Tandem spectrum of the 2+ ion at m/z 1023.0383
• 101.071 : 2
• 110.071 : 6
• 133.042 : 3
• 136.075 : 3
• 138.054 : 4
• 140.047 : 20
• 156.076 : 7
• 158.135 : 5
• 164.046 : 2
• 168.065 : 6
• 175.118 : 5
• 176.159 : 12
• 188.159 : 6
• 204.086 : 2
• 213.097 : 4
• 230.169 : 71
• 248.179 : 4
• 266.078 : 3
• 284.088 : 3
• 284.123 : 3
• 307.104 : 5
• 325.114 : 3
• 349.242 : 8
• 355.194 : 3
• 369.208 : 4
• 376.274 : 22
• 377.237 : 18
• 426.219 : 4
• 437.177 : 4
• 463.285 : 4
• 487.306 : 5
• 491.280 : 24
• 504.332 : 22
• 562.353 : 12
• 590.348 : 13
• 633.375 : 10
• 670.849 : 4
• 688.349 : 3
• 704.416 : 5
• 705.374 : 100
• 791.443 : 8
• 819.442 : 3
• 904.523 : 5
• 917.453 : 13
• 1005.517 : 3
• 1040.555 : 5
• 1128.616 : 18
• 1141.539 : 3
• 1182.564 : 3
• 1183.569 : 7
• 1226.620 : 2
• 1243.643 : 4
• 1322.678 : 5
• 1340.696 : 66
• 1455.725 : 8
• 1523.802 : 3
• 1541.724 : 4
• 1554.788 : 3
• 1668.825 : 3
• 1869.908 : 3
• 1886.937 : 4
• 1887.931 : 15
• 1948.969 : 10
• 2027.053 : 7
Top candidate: (+229.16)-FNVDPDAH(+15.99)LSAEQK(+229.16)
Probability correct: 75%
Peak labels:
y1 376.274
y2 504.332
y3 633.375
y4 704.416
y5 791.443
y6 904.523
y8 1128.616
y9 1243.643
y10 1340.696
y10++ 670.849
y11 1455.725
y12 1554.788
y13 1668.825
b1 377.237
b2 491.280
b3 590.348
b4 705.374
b6 917.453
b8 1141.539
b12 1541.724
y2-NH3 487.306
y7-NH3 1040.555
y9-NH3 1226.620
y10-H2O 1322.678
b4-NH3 688.349
a1 349.242
a2 463.285
a3 562.353
internal PDA 284.123
internal PDAH(+15.99) 437.177
imm. Q 101.071
imm. H 110.071
tag ion 230.169

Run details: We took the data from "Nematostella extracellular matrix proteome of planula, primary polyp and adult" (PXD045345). The biological source of the sample is Nematostella vectensis. Protein cleavage by trypsin. The instrument used was Q Exactive.